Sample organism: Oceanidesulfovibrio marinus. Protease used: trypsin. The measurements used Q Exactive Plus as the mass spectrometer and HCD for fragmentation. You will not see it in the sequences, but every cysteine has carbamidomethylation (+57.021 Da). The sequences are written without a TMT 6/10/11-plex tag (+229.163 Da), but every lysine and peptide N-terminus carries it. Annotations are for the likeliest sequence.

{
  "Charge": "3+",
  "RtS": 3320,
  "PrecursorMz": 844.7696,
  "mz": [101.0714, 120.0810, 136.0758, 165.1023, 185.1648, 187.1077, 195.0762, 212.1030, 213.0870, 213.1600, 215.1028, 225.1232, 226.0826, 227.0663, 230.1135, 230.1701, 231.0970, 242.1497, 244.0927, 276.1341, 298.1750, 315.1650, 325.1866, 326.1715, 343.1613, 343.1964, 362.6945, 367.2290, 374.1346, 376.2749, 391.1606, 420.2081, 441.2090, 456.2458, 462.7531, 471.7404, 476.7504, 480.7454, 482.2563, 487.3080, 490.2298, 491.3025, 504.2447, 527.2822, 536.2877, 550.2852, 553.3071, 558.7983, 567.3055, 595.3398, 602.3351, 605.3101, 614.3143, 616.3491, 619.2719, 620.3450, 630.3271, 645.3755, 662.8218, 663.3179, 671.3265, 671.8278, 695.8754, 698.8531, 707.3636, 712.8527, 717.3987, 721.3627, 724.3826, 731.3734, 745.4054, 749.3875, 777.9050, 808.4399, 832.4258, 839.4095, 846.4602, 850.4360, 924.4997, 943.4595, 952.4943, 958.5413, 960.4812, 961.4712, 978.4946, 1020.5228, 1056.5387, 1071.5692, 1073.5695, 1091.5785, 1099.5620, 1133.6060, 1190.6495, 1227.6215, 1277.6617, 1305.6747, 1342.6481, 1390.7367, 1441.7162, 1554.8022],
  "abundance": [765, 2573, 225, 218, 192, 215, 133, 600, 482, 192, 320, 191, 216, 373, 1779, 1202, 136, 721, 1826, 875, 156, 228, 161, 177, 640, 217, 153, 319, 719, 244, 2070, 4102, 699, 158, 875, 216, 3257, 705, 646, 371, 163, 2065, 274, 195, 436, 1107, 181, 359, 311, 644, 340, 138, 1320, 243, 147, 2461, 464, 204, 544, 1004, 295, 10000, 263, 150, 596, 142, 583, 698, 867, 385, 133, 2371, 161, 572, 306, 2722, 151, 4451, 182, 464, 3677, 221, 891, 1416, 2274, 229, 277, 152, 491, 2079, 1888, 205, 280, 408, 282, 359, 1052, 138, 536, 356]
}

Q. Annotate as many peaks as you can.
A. 491.3025 = y2 +KD | 620.3450 = y3 +E | 749.3875 = y4 +E | 850.4360 = y5 +T | 978.4946 = y6 +Q | 1091.5785 = y7 +L | 1190.6495 = y8 +V | 1305.6747 = y9 +D | 367.2290 = b1 +H | 482.2563 = b2 +D | 595.3398 = b3 +I | 298.1750 = b3 2+ | 724.3826 = b4 +E | 362.6945 = b4 2+ | 839.4095 = b5 +D | 420.2081 = b5 2+ | 952.4943 = b6 +L | 476.7504 = b6 2+ | 1099.5620 = b7 +F | 550.2852 = b7 2+ | 1227.6215 = b8 +Q | 614.3143 = b8 2+ | 1342.6481 = b9 +D | 671.8278 = b9 2+ | 1441.7162 = b10 +V | 721.3627 = b10 2+ | 1554.8022 = b11 +L | 777.9050 = b11 2+ | 602.3351 = y3-H2O | 731.3734 = y4-H2O | 832.4258 = y5-H2O | 960.4812 = y6-H2O | 961.4712 = y6-NH3 | 480.7454 = y6-H2O 2+ | 1073.5695 = y7-H2O | 605.3101 = b8-H2O 2+ | 662.8218 = b9-H2O 2+ | 663.3179 = b9-NH3 2+ | 712.8527 = b10-NH3 2+ | 924.4997 = a6 | 1071.5692 = a7 | 185.1648 = internal VL-CO | 187.1077 = internal DV-CO | 212.1030 = internal QT-H2O | 213.0870 = internal TE-H2O | 213.1600 = internal VL | 215.1028 = internal DV | 230.1135 = internal QT | 231.0970 = internal TE | 242.1497 = internal LQ | 244.0927 = internal QD | 276.1341 = internal FQ | 325.1866 = internal LQT-H2O | 343.1613 = internal QDV | 343.1964 = internal LQT | 391.1606 = internal FQD | 456.2458 = internal QDVL | 487.3080 = internal EK | 490.2298 = internal FQDV | 504.2447 = internal DLFQ | 616.3491 = internal EEK | 717.3987 = internal TEEK | 101.0714 = immonium Q | 120.0810 = immonium F | 230.1701 = intact tag

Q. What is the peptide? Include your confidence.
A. HDIEDLFQDVLQTEEKD, probability 0.99

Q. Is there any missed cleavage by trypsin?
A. 1, C-terminal to K16.

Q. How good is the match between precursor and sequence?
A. The error is +2.9 ppm relative to the theoretical m/z of 844.7672.

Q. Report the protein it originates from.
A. CarD family transcriptional regulator (E8L03_04595, A0ABX6NCC9), residues 154 to 170; it is shared, with other genes numbering 1.

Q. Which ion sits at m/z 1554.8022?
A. The ion observed at m/z 1554.8022 is b11. It represents the first 11 residues (HDIEDLFQDVL), charge 1+.